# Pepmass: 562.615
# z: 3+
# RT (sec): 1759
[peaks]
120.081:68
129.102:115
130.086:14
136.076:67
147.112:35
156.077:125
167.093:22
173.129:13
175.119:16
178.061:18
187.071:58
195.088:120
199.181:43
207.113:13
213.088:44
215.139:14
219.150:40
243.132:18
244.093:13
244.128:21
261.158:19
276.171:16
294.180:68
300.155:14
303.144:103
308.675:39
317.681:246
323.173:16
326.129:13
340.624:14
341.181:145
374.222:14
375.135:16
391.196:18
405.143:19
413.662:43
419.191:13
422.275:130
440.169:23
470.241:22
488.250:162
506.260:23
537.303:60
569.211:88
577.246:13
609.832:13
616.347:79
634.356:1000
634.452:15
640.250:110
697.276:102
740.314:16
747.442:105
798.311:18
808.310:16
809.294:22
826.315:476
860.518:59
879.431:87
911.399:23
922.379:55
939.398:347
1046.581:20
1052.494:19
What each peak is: 147.112 -> y1+ +K, 294.180 -> y2+ +F, 422.275 -> y3+ +K, 537.303 -> y4+ +D, 634.356 -> y5+ +P, 317.681 -> y5++, 747.442 -> y6+ +I, 374.222 -> y6++, 860.518 -> y7+ +L, 1046.581 -> y9+ +GE, 195.088 -> b2+ +GH, 326.129 -> b3+ +M, 440.169 -> b4+ +N, 569.211 -> b5+ +E, 640.250 -> b6+ +A, 697.276 -> b7+ +G, 826.315 -> b8+ +E, 413.662 -> b8++, 939.398 -> b9+ +L, 1052.494 -> b10+ +I, 129.102 -> y1-H2O+, 130.086 -> y1-NH3+, 276.171 -> y2-H2O+, 616.347 -> y5-H2O+, 308.675 -> y5-H2O++, 340.624 -> b7-NH3++, 808.310 -> b8-H2O+, 809.294 -> b8-NH3+, 405.143 -> b8-NH3++, 922.379 -> b9-NH3+, 167.093 -> a2+, 911.399 -> a9+, 187.071 -> internal GE, 213.088 -> internal PD, 215.139 -> internal EL-CO, 243.132 -> internal EL, 244.093 -> internal NE, 244.128 -> internal DK, 300.155 -> internal GEL, 341.181 -> internal PDK, 375.135 -> internal MNE, 391.196 -> internal DKF, 488.250 -> internal PDKF, 120.081 -> immonium F
Rank 1: GHMNEAGELIPDKFK, probability 99%
Mods: none; Theoretical neutral mass: 1684.8243 Da; Explained intensity: 86%; Cleavages seen: 13 of 14; Protein's organism: Psylliodes chrysocephalus; Measured neutral mass: 1684.823 Da; Order not fixed by the main ion series: G1-H2

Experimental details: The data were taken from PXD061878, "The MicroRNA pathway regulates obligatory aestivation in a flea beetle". This one is from Psylliodes chrysocephalus. Recorded for this sample: material: whole body, adult females (pool of 4). Digested with trypsin. Instrument: Q Exactive (fragmentation by HCD).